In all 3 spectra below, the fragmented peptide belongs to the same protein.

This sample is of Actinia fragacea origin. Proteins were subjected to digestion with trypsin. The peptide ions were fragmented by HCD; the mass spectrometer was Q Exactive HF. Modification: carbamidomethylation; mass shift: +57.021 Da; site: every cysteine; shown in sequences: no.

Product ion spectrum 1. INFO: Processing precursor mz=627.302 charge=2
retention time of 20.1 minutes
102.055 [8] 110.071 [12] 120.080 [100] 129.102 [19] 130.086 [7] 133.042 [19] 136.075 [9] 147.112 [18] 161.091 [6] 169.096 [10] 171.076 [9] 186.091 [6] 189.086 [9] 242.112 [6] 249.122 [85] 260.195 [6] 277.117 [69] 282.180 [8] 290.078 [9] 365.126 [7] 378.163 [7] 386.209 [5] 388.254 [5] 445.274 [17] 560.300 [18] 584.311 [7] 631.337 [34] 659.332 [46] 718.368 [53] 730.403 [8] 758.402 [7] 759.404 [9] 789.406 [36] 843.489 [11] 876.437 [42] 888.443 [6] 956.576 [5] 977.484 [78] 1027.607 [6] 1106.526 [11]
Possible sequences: {"FETSASGEGGAIK": 0.99}
Peak identities: 147.112 (y1) | 260.195 (y2) | 388.254 (y4) | 445.274 (y5) | 631.337 (y7) | 718.368 (y8) | 789.406 (y9) | 876.437 (y10) | 977.484 (y11) | 1106.526 (y12) | 277.117 (b2) | 378.163 (b3) | 129.102 (y1-H2O) | 130.086 (y1-NH3) | 249.122 (a2) | 161.091 (internal TS-CO) | 171.076 (internal TS-H2O) | 189.086 (internal TS) | 102.055 (imm E) | 120.080 (imm F)

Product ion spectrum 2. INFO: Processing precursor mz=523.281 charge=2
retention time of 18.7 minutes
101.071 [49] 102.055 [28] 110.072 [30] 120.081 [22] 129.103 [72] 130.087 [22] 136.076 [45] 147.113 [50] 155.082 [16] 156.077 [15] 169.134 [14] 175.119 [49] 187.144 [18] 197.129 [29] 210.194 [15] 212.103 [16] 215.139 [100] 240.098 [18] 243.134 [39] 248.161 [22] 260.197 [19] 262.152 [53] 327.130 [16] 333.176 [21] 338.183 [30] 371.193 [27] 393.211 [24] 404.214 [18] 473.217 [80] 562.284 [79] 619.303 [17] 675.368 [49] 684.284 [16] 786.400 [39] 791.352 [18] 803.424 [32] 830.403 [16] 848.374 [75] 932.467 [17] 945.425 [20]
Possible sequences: {"LEQLGTAADK": 0.99}
Peak identities: 147.113 (y1) | 333.176 (y3) | 404.214 (y4) | 562.284 (y6) | 675.368 (y7) | 803.424 (y8) | 932.467 (y9) | 243.134 (b2) | 371.193 (b3) | 129.103 (y1-H2O) | 130.087 (y1-NH3) | 786.400 (y8-NH3) | 393.211 (y8-H2O++) | 215.139 (a2) | 101.071 (imm Q) | 102.055 (imm E)

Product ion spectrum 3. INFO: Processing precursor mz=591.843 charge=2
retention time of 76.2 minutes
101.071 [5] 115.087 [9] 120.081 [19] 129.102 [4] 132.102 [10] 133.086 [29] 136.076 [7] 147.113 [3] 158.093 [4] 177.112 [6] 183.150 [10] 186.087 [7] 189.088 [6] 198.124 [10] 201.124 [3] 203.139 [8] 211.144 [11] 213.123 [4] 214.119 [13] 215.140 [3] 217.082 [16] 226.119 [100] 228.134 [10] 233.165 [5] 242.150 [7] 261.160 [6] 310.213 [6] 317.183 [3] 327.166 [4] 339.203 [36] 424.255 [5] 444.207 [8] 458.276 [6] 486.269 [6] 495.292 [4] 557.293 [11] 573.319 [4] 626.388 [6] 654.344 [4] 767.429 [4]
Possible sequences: {"SEINLPIVNAL": 0.99}
Peak identities: 132.102 (y1) | 203.139 (y2) | 317.183 (y3) | 626.388 (y6) | 217.082 (b2) | 444.207 (b4) | 557.293 (b5) | 654.344 (b6) | 767.429 (b7) | 189.088 (a2)

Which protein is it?
Sorbitol dehydrogenase (LOC116290256, A0A6P8HKA1, Actinia tenebrosa).

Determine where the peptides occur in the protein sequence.
LEQLGTAADK (234-243), SEINLPIVNAL (275-285), FETSASGEGGAIK (332-344).

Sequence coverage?
34 of 351 residues covered (10%).